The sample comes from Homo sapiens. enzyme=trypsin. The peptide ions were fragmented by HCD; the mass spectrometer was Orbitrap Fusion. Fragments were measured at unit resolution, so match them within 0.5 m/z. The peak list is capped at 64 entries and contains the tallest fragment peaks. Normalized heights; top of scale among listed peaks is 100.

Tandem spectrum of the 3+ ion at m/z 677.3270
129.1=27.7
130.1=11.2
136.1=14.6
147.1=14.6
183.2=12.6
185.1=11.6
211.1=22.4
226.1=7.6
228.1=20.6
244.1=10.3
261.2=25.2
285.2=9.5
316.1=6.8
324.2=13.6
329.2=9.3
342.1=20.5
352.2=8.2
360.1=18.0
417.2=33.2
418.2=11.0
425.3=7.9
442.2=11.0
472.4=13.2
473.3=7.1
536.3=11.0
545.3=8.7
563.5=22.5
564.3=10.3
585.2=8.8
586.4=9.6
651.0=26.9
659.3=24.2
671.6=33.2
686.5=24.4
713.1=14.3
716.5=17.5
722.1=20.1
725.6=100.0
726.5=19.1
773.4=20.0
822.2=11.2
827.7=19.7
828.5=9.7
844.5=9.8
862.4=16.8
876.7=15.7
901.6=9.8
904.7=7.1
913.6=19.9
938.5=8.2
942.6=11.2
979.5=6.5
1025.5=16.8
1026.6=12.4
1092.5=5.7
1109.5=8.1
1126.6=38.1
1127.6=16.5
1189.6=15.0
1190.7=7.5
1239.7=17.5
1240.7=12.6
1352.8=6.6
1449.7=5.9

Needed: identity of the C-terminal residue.
The residue is lysine (K).

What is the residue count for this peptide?
Peptide length = 17 residues.

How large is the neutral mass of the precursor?
The value is 2028.959 Da, the product of (m/z − 1.00728) and 3.

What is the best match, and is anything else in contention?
{"QTM(ox)GFPLLTYQDRSDNK": "secure"}

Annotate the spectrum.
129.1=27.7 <y1-H2O+>
130.1=11.2 <unknown>
136.1=14.6 <Imm-Y>
147.1=14.6 <y1+>
183.2=12.6 <unknown>
185.1=11.6 <unknown>
211.1=22.4 <unknown>
226.1=7.6 <unknown>
228.1=20.6 <unknown>
244.1=10.3 <y2-NH3+>
261.2=25.2 <y2+>
285.2=9.5 <unknown>
316.1=6.8 <unknown>
324.2=13.6 <unknown>
329.2=9.3 <unknown>
342.1=20.5 <unknown>
352.2=8.2 <unknown>
360.1=18.0 <b3-NH3+>
417.2=33.2 <b4-NH3+>
418.2=11.0 <b4-NH3+ iso1>
425.3=7.9 <unknown>
442.2=11.0 <unknown>
472.4=13.2 <unknown>
473.3=7.1 <unknown>
536.3=11.0 <unknown>
545.3=8.7 <unknown>
563.5=22.5 <unknown>
564.3=10.3 <unknown>
585.2=8.8 <unknown>
586.4=9.6 <unknown>
651.0=26.9 <unknown>
659.3=24.2 <unknown>
671.6=33.2 <prec-H2O+++>
686.5=24.4 <unknown>
713.1=14.3 <unknown>
716.5=17.5 <unknown>
722.1=20.1 <unknown>
725.6=100.0 <y12++>
726.5=19.1 <unknown>
773.4=20.0 <b7-H2O+>
822.2=11.2 <unknown>
827.7=19.7 <y14++ or b14++>
828.5=9.7 <unknown>
844.5=9.8 <unknown>
862.4=16.8 <y7+>
876.7=15.7 <unknown>
901.6=9.8 <unknown>
904.7=7.1 <unknown>
913.6=19.9 <unknown>
938.5=8.2 <unknown>
942.6=11.2 <b16++ or y16-H2O++>
979.5=6.5 <unknown>
1025.5=16.8 <y8+>
1026.6=12.4 <y8+ iso1>
1092.5=5.7 <unknown>
1109.5=8.1 <y9-NH3+>
1126.6=38.1 <y9+>
1127.6=16.5 <y9+ iso1>
1189.6=15.0 <unknown>
1190.7=7.5 <unknown>
1239.7=17.5 <y10+>
1240.7=12.6 <y10+ iso1>
1352.8=6.6 <y11+>
1449.7=5.9 <y12+>

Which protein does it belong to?
DNA-directed RNA polymerase I subunit RPA2 (POLR1B, Q9H9Y6), residues 694 to 710.

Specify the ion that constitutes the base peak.
The peak at m/z 725.6 is the ion y12++, which here means the last 12 residues (PLLTYQDRSDNK), charge 2+.

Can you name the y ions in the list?
y1, y2, y7, y8, y9, y10, y11 and y12.

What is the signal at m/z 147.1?
The peak at m/z 147.1 is assigned to y1+, which represents the last residue (K), charge 1+.